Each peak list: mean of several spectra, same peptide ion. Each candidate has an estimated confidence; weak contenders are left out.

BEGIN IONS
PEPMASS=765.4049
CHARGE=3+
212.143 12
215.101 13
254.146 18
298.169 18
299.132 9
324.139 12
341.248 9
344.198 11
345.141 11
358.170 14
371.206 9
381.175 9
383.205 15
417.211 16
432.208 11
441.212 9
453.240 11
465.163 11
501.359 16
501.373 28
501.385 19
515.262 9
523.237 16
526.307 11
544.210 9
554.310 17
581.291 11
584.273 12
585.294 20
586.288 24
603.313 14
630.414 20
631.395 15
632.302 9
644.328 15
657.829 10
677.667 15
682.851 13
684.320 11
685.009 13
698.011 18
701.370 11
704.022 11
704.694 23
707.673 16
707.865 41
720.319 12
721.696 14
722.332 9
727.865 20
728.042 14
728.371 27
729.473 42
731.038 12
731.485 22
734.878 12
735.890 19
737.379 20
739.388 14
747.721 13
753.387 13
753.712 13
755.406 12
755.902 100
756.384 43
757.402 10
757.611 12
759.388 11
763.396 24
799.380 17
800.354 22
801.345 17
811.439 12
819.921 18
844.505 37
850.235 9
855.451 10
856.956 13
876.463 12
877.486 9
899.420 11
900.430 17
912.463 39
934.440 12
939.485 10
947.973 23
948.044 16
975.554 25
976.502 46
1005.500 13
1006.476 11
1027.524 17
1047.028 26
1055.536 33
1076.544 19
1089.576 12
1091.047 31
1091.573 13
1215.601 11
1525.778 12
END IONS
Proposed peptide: LAGTGANALAAAHVAATLSSHSFR
Reliability: high
Chemical formula: C99H160N32O31; Calculated monoisotopic mass: 2293.1927 Da; Order taken from the database: A11-V14, S19-R24
Assigned peaks: 720.319 (y6) | 417.211 (y7^2) | 934.440 (y8) | 1005.500 (y9) | 1076.544 (y10) | 727.865 (y14^2) | 1525.778 (y15) | 763.396 (y15^2) | 819.921 (y16^2) | 855.451 (y17^2) | 912.463 (y18^2) | 947.973 (y19^2) | 976.502 (y20^2) | 685.009 (y21^3) | 1055.536 (y22^2) | 704.022 (y22^3) | 1091.047 (y23^2) | 585.294 (b7) | 811.439 (y16-NH3^2) | 939.485 (y19-NH3^2) | 1047.028 (y22-NH3^2) | 453.240 (b6-H2O) | 759.388 (parent-H2O^3) | 728.371 (y14^2 isotope)

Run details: The analysed material came from Zea mays. Fragmentation used: CID.